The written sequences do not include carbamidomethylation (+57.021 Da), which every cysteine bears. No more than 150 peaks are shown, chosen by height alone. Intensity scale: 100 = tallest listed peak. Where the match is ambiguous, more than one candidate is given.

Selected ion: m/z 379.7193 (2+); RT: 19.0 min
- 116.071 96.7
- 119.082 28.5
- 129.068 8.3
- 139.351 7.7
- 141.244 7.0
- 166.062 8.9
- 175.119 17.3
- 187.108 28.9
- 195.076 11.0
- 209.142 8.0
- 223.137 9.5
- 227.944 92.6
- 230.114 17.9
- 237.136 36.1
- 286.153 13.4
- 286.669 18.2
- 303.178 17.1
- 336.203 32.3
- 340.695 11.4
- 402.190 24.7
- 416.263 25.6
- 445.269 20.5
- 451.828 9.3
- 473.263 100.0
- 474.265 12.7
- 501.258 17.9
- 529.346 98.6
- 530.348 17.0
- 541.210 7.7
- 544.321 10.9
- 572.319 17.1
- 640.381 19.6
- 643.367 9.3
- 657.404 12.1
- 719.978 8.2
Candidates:
1. VHVHVAP [fairly high]
Mods: none
Chemical formula: C35H55N11O8
Matched intensity: 41%
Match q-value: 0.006
Annotation: 473.263 (b4) | 116.071 (y1) | 237.136 (b2) | 336.203 (b3) | 187.108 (y2) | 445.269 (a4) | 286.669 (b5++) | 474.265 (b4 isotope) | 643.367 (b6) | 209.142 (a2)

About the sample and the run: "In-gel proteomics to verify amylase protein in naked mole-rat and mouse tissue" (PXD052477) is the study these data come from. The study covers Mus musculus and Heterocephalus glaber. The study asks how naked mole-rat hearts handle glycogen under anoxia and whether amylase protein is present in naked mole-rat and mouse organs. Heart, liver and brain homogenates from both species were separated by SDS-PAGE, and bands in the expected amylase size ranges were excised and analysed by proteomics to verify amylase. Conditions of this sample: extract: in-gel tryptic digest. The digest was prepared with trypsin. These are HCD spectra acquired on Orbitrap Exploris 480.